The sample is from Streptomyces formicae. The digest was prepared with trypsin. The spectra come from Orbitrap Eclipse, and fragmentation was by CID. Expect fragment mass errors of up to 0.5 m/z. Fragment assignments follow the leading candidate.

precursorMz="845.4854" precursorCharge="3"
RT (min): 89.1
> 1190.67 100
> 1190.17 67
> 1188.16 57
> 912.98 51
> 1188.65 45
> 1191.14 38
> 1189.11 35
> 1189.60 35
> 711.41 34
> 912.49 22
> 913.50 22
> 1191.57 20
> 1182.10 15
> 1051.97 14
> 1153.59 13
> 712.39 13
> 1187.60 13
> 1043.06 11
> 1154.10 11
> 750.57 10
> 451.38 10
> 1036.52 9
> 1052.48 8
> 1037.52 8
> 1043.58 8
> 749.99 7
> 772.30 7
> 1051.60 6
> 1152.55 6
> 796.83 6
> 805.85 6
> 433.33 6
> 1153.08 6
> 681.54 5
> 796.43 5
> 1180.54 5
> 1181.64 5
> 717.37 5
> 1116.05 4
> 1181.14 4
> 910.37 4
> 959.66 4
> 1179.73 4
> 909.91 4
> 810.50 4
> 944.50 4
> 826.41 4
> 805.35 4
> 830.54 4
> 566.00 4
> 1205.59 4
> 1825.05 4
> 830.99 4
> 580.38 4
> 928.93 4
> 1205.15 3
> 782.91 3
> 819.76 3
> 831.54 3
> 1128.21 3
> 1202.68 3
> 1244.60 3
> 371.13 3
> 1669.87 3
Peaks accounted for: 451.38 y1, 580.38 y2, 711.41 y3, 712.39 y3 13C, 717.37 b4, 749.99 b10^2, 826.41 y4, 830.54 b5, 912.98 b13^2, 944.50 b6, 1036.52 y6, 1037.52 y6 13C, 1051.97 y15^2
Proposed sequence: [TMTpro]-QGQVINWIVRPIDMEK[TMTpro]
P(correct): 90%
Could also be: n/a
Mods: a TMTpro tag on the N-terminus and a TMTpro tag on K16
Formula: C102[13C]14H190N26[15N]4O30S
Monoisotopic mass: 2533.4336 Da
Mass error: +0.3 ppm
Explained intensity: 20%
Bond coverage: 9 of 15
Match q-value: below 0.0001
Protein match: Uncharacterized protein (KY5_6403c, A0A291QI82)
Position in protein: 66-81
Measured neutral mass: 2533.434 Da